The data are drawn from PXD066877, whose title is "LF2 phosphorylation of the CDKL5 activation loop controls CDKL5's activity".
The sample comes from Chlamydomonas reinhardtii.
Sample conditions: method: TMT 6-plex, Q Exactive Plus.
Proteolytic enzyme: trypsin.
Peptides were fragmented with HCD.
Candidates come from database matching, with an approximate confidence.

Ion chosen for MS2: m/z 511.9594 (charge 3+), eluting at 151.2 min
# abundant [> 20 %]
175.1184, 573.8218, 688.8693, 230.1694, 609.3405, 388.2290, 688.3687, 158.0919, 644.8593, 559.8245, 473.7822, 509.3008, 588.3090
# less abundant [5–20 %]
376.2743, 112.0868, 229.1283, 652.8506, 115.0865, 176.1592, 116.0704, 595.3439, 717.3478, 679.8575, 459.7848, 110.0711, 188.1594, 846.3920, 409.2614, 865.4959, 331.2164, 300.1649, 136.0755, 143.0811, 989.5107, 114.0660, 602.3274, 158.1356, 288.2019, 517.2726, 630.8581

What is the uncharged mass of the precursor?
From (m/z − 1.00728) × 3 we get 1532.856 Da.

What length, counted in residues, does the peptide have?
10 residues in total.

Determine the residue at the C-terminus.
It is arginine (R).

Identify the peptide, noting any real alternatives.
(tmt)-TK(tmt)EEAEAAAR
Est. probability: 99%

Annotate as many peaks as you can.
175.1184,y1
388.2290,y4
517.2726,y5
588.3090,y6
717.3478,y7
846.3920,y8
602.3274,y9++
331.2164,b1
409.2614,b3++
473.7822,b4++
509.3008,b5++
573.8218,b6++
609.3405,b7++
644.8593,b8++
158.0919,y1-NH3
229.1283,y2-NH3
300.1649,y3-NH3
115.0865,AA-CO internal
143.0811,AA internal
112.0868,immonium R-NH3
230.1694,cleaved tag